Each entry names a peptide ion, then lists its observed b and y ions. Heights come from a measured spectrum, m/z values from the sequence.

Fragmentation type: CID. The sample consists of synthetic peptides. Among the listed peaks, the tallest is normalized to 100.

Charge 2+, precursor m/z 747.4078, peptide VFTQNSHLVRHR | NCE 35
[247.144, 5] b2+ | [312.178, 26] y2+ | [409.249, 4] y6++ | [452.765, 6] y7++ | [468.279, 9] y3+ | [476.250, 2] b4+ | [509.786, 2] y8++ | [567.347, 6] y4+ | [573.816, 5] y9++ | [590.293, 6] b5+
[591.823, 6] b10++ | [624.339, 19] y10++ | [660.352, 20] b11++ | [677.325, 6] b6+ | [680.431, 14] y5+ | [697.874, 11] y11++ | [814.384, 15] b7+ | [817.490, 8] y6+ | [904.522, 4] y7+ | [927.468, 20] b8+
[1018.565, 4] y8+ | [1026.537, 27] b9+ | [1146.624, 1] y9+ | [1182.638, 38] b10+ | [1247.672, 1] y10+ | [1319.697, 100] b11+

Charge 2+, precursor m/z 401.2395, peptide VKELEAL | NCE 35
[132.102, 32] y1+ | [203.139, 41] y2+ | [228.171, 29] b2+ | [332.182, 25] y3+ | [335.692, 15] b6++ | [351.705, 1] y6++ | [357.213, 7] b3+ | [445.266, 4] y4+ | [470.297, 36] b4+ | [574.308, 46] y5+
[599.340, 58] b5+ | [670.377, 100] b6+ | [702.403, 18] y6+

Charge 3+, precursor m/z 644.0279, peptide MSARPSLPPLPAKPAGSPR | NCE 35
[292.661, 3] y6++ | [356.709, 7] y7++ | [359.204, 1] y3+ | [416.225, 4] y4+ | [420.723, 25] b8++ | [440.754, 31] y9++ | [446.218, 5] b4+ | [469.250, 25] b9++ | [487.262, 4] y5+ | [497.296, 1] y10++
[525.792, 13] b10++ | [543.271, 5] b5+ | [545.822, 7] y11++ | [574.318, 5] b11++ | [584.315, 100] y6+ | [594.348, 40] y12++ | [609.837, 8] b12++ | [630.303, 8] b6+ | [673.884, 3] b13++ | [694.406, 16] y14++
[712.410, 8] y7+ | [722.411, 5] b14++ | [743.387, 45] b7+ | [757.929, 3] b15++ | [783.447, 7] y8+ | [786.440, 3] b16++ | [820.983, 3] y16++ | [829.956, 1] b17++ | [840.440, 4] b8+ | [856.502, 3] y17++
[878.482, 11] b18++ | [880.500, 51] y9+ | [900.018, 3] y18++ | [993.584, 3] y10+ | [1050.576, 68] b10+ | [1090.637, 4] y11+ | [1218.666, 8] b12+

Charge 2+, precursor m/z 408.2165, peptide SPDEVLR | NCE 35
[175.119, 10] y1+ | [185.092, 19] b2+ | [258.661, 6] y4++ | [288.203, 16] y2+ | [300.119, 13] b3+ | [316.174, 7] y5++ | [364.701, 100] y6++ | [387.271, 23] y3+ | [429.162, 7] b4+ | [516.314, 19] y4+
[528.230, 4] b5+ | [631.341, 63] y5+ | [641.314, 5] b6+ | [728.394, 3] y6+

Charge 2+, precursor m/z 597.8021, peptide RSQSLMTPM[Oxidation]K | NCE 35
[244.140, 24] b2+ | [294.148, 7] y2+ | [391.201, 48] y3+ | [451.232, 7] b8++ | [459.231, 3] b4+ | [476.236, 10] y8++ | [492.249, 45] y4+ | [519.752, 3] y9++ | [524.749, 7] b9++ | [572.315, 14] b5+
[623.289, 7] y5+ | [703.356, 34] b6+ | [736.373, 3] y6+ | [804.403, 100] b7+ | [951.464, 14] y8+ | [1038.496, 3] y9+ | [1048.491, 21] b9+

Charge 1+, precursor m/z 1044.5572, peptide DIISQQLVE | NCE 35
[488.271, 3] y4+ | [557.293, 3] b5+ | [616.330, 2] y5+ | [685.352, 10] b6+ | [703.362, 5] y6+ | [798.436, 44] b7+ | [816.446, 4] y7+ | [897.504, 100] b8+ | [929.530, 16] y8+

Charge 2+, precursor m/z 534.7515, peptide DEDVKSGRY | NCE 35
[182.081, 3] y1+ | [245.077, 22] b2+ | [305.669, 9] y5++ | [355.203, 43] y6++ | [360.104, 86] b3+ | [395.204, 20] y3+ | [412.717, 50] y7++ | [444.215, 25] b8++ | [459.172, 14] b4+ | [477.238, 76] y8++
[482.236, 100] y4+ | [610.331, 88] y5+ | [674.299, 5] b6+ | [709.399, 33] y6+ | [824.426, 13] y7+ | [887.422, 2] b8+

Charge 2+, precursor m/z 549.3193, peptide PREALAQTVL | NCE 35
[231.170, 9] y2+ | [254.161, 9] b2+ | [332.218, 4] y3+ | [383.204, 26] b3+ | [434.238, 57] b8++ | [454.241, 4] b4+ | [460.277, 17] y4+ | [483.772, 100] b9++ | [531.314, 36] y5+ | [567.325, 17] b5+
[638.362, 15] b6+ | [766.421, 34] b7+ | [844.477, 4] y8+ | [867.468, 19] b8+ | [966.537, 6] b9+

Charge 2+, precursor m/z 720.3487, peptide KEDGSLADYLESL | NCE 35
[219.134, 18] y2+ | [258.145, 1] b2+ | [348.177, 12] y3+ | [373.172, 3] b3+ | [430.193, 1] b4+ | [461.261, 12] y4+ | [490.222, 3] b9++ | [517.225, 11] b5+ | [546.764, 7] b10++ | [611.285, 29] b11++
[624.324, 21] y5+ | [630.309, 35] b6+ | [654.801, 93] b12++ | [701.346, 51] b7+ | [739.351, 12] y6+ | [810.388, 17] y7+ | [816.373, 36] b8+ | [923.472, 8] y8+ | [979.437, 49] b9+ | [1010.504, 2] y9+
[1067.526, 4] y10+ | [1092.521, 69] b10+ | [1182.552, 3] y11+ | [1221.563, 100] b11+ | [1308.595, 5] b12+